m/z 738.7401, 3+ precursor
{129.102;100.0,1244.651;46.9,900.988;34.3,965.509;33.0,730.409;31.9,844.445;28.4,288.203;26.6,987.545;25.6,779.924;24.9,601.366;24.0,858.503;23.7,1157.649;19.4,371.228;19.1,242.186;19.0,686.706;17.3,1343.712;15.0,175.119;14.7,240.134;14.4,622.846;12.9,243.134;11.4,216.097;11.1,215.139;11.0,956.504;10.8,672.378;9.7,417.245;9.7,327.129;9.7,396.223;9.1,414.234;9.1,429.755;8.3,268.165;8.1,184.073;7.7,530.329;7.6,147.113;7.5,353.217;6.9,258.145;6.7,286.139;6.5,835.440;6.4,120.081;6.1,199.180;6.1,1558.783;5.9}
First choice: (carb)-LKELESQVSGLEKEAIELR (0.99)
Modifications: carbamylation on the N-terminus
Intensity explained: 82%
Cleavages seen: 16 of 18
Protein's organism: Homo sapiens
Observed mass: 2213.198 Da
Residues the ladder does not order: S6-Q7, G10-L11
Assigned peaks:
{129.102;100.0 [a1],1244.651;46.9 [none],900.988;34.3 [y16^2],965.509;33.0 [y17^2],730.409;31.9 [y6],844.445;28.4 [y15^2],288.203;26.6 [y2],987.545;25.6 [y8],779.924;24.9 [y14^2],601.366;24.0 [y5],858.503;23.7 [y7],1157.649;19.4 [y10],371.228;19.1 [int. KEL],242.186;19.0 [none],686.706;17.3 [y18^3],1343.712;15.0 [none],175.119;14.7 [y1],240.134;14.4 [int. KE-H2O],622.846;12.9 [y11^2],243.134;11.4 [int. EL],216.097;11.1 [int. SQ],215.139;11.0 [int. EL-CO],956.504;10.8 [y17-H2O^2],672.378;9.7 [y12^2],417.245;9.7 [y3],327.129;9.7 [none],396.223;9.1 [b3-H2O],414.234;9.1 [b3],429.755;8.3 [y7^2],268.165;8.1 [b2-NH3],184.073;7.7 [none],530.329;7.6 [y4],147.113;7.5 [none],353.217;6.9 [int. KEL-H2O],258.145;6.7 [int. KE],286.139;6.5 [none],835.440;6.4 [y15-H2O^2],120.081;6.1 [none],199.180;6.1 [none],1558.783;5.9 [none]}

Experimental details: Origin (species): Homo sapiens. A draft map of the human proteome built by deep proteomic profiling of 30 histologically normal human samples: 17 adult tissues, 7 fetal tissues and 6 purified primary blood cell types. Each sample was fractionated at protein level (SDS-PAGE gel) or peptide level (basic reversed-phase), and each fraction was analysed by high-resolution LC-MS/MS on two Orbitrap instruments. Conditions of this sample: clinical group: histologically normal; time: fetal; material: liver; extract: basic reversed-phase peptide fractionation; method: basic reversed-phase fractionation, LTQ Orbitrap Elite; fraction: 06. enzyme=trypsin. Fragmentation method: HCD.